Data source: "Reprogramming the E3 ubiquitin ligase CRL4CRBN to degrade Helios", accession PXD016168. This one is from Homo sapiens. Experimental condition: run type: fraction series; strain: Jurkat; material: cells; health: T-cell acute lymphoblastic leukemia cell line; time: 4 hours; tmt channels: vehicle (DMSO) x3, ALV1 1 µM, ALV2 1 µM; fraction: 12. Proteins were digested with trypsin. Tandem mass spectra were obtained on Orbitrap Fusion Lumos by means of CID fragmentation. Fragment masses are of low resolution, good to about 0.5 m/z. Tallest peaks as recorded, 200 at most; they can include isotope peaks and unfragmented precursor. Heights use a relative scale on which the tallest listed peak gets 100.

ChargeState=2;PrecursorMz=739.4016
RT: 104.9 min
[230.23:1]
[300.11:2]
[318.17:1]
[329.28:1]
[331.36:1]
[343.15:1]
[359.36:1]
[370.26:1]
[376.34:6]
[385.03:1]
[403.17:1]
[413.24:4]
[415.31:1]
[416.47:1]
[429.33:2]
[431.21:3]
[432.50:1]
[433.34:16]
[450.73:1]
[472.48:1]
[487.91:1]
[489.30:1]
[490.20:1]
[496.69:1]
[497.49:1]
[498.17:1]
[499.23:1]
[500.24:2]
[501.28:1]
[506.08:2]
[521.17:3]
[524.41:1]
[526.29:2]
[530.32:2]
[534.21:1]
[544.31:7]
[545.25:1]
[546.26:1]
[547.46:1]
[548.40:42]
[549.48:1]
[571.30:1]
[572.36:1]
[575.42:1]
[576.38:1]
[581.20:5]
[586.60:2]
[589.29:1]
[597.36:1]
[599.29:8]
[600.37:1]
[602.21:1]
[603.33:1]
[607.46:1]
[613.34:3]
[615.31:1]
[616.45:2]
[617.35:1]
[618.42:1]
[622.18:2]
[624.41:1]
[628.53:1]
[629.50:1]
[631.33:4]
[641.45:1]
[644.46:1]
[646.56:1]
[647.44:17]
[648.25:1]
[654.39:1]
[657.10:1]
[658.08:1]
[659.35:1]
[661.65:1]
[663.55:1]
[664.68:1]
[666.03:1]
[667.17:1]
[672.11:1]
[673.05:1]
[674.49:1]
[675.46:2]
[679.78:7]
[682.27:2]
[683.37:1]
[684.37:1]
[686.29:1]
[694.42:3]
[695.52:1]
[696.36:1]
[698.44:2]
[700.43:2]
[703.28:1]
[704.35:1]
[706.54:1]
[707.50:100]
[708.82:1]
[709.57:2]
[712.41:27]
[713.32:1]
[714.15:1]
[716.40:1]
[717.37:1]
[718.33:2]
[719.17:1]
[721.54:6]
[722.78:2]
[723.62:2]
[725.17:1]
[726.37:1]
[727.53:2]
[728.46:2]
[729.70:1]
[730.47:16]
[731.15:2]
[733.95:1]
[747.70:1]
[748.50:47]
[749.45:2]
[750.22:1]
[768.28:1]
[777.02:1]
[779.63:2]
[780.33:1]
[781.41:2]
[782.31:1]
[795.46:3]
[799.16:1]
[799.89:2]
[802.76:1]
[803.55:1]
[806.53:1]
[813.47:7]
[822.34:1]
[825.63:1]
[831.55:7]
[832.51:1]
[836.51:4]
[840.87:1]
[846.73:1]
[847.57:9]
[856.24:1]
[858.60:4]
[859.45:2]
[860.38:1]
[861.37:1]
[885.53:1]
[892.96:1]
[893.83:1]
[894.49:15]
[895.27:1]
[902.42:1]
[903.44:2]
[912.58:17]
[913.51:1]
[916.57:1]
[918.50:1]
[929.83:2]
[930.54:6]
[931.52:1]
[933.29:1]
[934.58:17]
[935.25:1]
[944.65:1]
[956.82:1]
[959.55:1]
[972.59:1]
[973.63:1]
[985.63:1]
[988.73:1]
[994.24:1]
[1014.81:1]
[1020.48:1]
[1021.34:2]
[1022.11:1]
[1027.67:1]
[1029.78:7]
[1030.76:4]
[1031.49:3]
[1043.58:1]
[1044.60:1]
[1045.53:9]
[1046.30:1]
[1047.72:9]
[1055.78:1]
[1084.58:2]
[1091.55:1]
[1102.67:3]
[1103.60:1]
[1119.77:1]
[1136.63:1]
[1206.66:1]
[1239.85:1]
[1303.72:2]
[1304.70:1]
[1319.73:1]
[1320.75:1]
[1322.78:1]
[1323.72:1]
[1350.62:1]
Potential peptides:
* DDSILSVTVDGK[TMT6plex]	99%
Modifications: a TMT 6/10/11-plex tag on K12; Chemical formula: C60[13C]4H109N14[15N]O24; Monoisotopic mass: 1476.7874 Da; Error: +0.8 ppm; Matched intensity: 45%; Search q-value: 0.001; Protein match: Cleavage and polyadenylation specificity factor subunit 3 (CPSF3, Q9UKF6); Residues: 631-642; Order not shown by the fragments: D1-I4
Annotated peaks: y1 +K[TMT6plex] (376.34); y2 +G (433.34); y3 +D (548.40); y4 +V (647.44); y5 +T (748.50); y6 +V (847.57); y7 +S (934.58); y8 +L (1047.72); b4 (431.21); b5 +L (544.31); b6 +S (631.33); b8 +VT (831.55); b9 +V (930.54); b10 +D (1045.53); b11 +G (1102.67); y8-H2O (1029.78); b4-H2O (413.24); b5-H2O (526.29); b6-H2O (613.34); b7-H2O (712.41); b8-H2O (813.47); b9-H2O (912.58); b5 M+1 (545.25); y3 M+1 (549.48); y4 M+1 (648.25); b7-H2O M+1 (713.32); y5 M+1 (749.45); b8 M+1 (832.51); b9-H2O M+1 (913.51); b9 M+1 (931.52); y8-H2O M+1 (1030.76); b11 M+1 (1103.60)